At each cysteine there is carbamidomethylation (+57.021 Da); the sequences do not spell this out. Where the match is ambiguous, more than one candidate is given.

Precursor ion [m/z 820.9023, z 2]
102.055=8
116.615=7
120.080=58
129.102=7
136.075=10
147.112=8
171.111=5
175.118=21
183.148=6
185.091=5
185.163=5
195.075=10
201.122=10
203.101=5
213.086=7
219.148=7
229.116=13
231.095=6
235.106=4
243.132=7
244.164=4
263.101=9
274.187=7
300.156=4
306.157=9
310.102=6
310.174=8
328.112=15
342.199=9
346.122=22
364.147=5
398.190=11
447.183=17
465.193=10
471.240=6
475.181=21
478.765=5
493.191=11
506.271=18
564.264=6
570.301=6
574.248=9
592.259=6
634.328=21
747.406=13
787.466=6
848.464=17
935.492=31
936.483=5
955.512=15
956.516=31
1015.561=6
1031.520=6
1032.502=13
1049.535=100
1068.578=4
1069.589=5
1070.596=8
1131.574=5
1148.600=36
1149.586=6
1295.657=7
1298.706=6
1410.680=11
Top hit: ETDFVNSTIQSLMR (confidence 99%)
Mods: none | Calculated monoisotopic mass: 1639.7876 Da | Precursor error: +1.5 ppm | Matched intensity: 66% | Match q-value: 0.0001 | Residues whose order the peaks leave open: E1-T2, S11-L12
Marked peaks: 175.12 = y1 +R | 306.16 = y2 +M | 506.27 = y4 +SL | 634.33 = y5 +Q | 747.41 = y6 +I | 848.46 = y7 +T | 935.49 = y8 +S | 1049.54 = y9 +N | 1148.60 = y10 +V | 1295.66 = y11 +F | 1410.68 = y12 +D | 231.10 = b2 +ET | 346.12 = b3 +D | 493.19 = b4 +F | 592.26 = b5 +V | 1031.52 = y9-18 | 1032.50 = y9-17 | 1131.57 = y10-17 | 213.09 = b2-18 | 328.11 = b3-18 | 475.18 = b4-18 | 574.25 = b5-18 | 102.06 = a1 | 203.10 = a2 | 465.19 = a4 | 564.26 = a5 | 201.12 = internal SL | 235.11 = internal DF-28 | 263.10 = internal DF | 364.15 = internal TDF | 120.08 = imm(F)

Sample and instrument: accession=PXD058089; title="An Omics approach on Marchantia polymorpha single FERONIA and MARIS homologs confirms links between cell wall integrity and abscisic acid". The specimen is from Marchantia polymorpha. Experimental condition: run type: fraction series; material: thallus with rhizoids; pooled conditions: Tak-1, Tak-2, Mpfer-1, Mpmri-1; extract: strong cation exchange fractionation; fraction: SCX fraction 6. Proteins were proteolysed with trypsin. Fragment spectra were generated by HCD and measured on Q Exactive Plus.